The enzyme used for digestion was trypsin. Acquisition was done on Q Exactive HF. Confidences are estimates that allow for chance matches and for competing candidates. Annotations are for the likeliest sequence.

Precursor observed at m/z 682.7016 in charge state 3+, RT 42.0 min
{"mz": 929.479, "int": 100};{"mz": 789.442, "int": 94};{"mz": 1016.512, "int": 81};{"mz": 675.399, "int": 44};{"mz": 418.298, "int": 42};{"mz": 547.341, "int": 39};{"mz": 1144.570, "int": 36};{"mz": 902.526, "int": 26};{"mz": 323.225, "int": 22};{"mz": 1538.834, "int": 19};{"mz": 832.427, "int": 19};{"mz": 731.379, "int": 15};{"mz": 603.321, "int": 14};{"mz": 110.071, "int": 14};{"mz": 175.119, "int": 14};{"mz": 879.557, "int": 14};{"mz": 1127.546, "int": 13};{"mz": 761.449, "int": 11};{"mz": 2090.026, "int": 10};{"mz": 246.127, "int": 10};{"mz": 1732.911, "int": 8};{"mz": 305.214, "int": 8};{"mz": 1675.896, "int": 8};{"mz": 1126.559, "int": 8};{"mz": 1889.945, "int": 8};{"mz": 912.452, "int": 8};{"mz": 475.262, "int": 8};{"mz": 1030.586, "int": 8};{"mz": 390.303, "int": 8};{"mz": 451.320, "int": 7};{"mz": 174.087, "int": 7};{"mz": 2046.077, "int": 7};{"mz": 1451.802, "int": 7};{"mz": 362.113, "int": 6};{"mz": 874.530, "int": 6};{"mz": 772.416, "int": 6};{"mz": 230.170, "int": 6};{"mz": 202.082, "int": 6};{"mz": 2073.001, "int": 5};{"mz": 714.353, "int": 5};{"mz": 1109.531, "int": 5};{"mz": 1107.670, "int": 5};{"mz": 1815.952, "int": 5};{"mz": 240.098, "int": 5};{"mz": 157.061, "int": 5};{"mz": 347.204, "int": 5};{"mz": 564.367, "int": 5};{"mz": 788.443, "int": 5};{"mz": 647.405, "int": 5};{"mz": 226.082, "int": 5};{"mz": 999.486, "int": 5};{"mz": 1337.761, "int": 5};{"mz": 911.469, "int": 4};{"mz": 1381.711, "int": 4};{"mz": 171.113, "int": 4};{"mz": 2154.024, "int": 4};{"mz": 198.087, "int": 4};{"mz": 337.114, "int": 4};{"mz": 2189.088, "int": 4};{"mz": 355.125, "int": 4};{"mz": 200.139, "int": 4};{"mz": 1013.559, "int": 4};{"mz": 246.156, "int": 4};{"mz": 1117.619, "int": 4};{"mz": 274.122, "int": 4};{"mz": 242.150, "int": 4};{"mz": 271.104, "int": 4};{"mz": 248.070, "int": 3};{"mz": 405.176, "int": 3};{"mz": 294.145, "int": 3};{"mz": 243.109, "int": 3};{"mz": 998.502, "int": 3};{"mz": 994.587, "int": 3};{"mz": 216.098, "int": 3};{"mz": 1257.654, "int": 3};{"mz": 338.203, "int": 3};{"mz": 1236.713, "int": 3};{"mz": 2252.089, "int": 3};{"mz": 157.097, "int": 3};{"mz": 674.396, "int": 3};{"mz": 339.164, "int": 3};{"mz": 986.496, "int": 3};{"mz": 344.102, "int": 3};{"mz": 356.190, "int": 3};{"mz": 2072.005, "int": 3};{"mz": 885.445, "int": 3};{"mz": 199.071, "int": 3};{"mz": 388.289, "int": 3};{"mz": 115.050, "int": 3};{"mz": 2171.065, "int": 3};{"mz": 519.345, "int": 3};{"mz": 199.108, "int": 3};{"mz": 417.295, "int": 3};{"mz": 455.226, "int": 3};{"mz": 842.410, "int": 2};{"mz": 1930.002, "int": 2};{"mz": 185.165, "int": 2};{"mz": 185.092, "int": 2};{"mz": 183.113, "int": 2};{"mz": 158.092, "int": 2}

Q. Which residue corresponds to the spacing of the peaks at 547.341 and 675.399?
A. Here the gap is 128.058, a match for glutamine (Q) with its residue mass of 128.059.

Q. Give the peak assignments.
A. [(175.119, "y1 +R"), (246.156, "y2 +A"), (347.204, "y3 +T"), (475.262, "y4 +Q"), (603.321, "y5 +Q"), (731.379, "y6 +Q"), (832.427, "y7 +T"), (929.479, "y8 +P"), (1016.512, "y9 +S"), (1144.570, "y10 +Q"), (1257.654, "y11 +L"), (418.298, "b1 +[TMTpro]-I"), (547.341, "b2 +E"), (675.399, "b3 +Q"), (789.442, "b4 +N"), (902.526, "b5 +L"), (1030.586, "b6 +Q"), (1117.619, "b7 +S"), (158.092, "y1-NH3"), (714.353, "y6-NH3"), (911.469, "y8-H2O"), (912.452, "y8-NH3"), (998.502, "y9-H2O"), (999.486, "y9-NH3"), (1126.559, "y10-H2O"), (1127.546, "y10-NH3"), (772.416, "b4-NH3"), (1013.559, "b6-NH3"), (390.303, "a1"), (519.345, "a2"), (647.405, "a3"), (761.449, "a4"), (874.530, "a5"), (2046.077, "parent"), (157.097, "internal-SP-CO"), (171.113, "internal-PT-CO"), (185.092, "internal-SP"), (198.087, "internal-QS-H2O"), (199.108, "internal-PT"), (216.098, "internal-QS"), (242.150, "internal-LQ"), (243.109, "internal-QN"), (356.190, "internal-QNL"), (455.226, "internal-PTQQ"), (305.214, "tag ion")]

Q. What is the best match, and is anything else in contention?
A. [TMTpro]-IEQNLQSPTQQQTAR (firm)

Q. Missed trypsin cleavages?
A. It has none.

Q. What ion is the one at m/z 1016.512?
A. m/z 1016.512 is labelled y9, which refers to the last 9 residues (SPTQQQTAR), charge 1+.

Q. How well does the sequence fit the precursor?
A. The theoretical m/z is 682.7015, which gives an error of +0.2 ppm.

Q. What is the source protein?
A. Serine/threonine-protein kinase (Ulk1, D3ZMG0), residues 444 to 458.